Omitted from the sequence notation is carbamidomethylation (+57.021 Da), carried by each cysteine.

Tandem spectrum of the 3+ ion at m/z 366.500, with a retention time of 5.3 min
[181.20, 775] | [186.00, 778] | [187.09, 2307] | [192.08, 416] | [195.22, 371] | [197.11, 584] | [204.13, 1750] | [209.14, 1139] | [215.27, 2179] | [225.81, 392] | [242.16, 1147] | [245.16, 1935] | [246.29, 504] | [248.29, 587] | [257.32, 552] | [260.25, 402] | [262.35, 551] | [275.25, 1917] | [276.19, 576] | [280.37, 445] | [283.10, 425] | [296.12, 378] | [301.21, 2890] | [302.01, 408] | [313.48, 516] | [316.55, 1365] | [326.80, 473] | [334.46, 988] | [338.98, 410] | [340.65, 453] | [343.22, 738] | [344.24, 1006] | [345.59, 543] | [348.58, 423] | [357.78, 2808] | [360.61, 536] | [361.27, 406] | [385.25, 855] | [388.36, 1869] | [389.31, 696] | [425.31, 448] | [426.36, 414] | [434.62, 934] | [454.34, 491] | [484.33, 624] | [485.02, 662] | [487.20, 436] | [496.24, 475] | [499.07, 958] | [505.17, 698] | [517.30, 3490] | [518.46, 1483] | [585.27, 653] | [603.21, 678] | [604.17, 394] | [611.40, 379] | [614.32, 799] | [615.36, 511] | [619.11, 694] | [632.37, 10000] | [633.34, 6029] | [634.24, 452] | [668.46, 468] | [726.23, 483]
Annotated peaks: y2 = 204.13, y3 = 301.21, y5 = 487.20, b2 = 209.14, b3 = 296.12, b4 = 425.31, b5 = 496.24, b6 = 611.40, b7 = 726.23, y2-NH3 or y4 2+ = 187.09
Leading candidate: AHSEADDAPGK (firm, 99%)
Mods: none
Chemical formula: C44H68N14O19
Calculated mass: 1096.4785 Da
Matched intensity: 15%
Backbone bonds with an ion: 8 of 10
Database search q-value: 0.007
Source protein: EGF domain-specific O-linked N-acetylglucosamine transferase (Eogt, Q8BYW9)
Species: Mus musculus
Precursor neutral mass: 1096.478 Da

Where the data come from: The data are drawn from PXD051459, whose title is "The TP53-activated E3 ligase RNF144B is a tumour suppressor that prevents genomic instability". The origin of the sample is Mus musculus. The sample: material: oncogene-expressing (E1A, HRas G12V) mouse embryonic fibroblasts; genotype: Rnf144b knockdown (shRNA); medium: DMEM with 10% FBS. Enzyme: trypsin. Instrument and fragmentation method: Orbitrap Eclipse, HCD. MS2 resolution: low (0.5 m/z tolerance).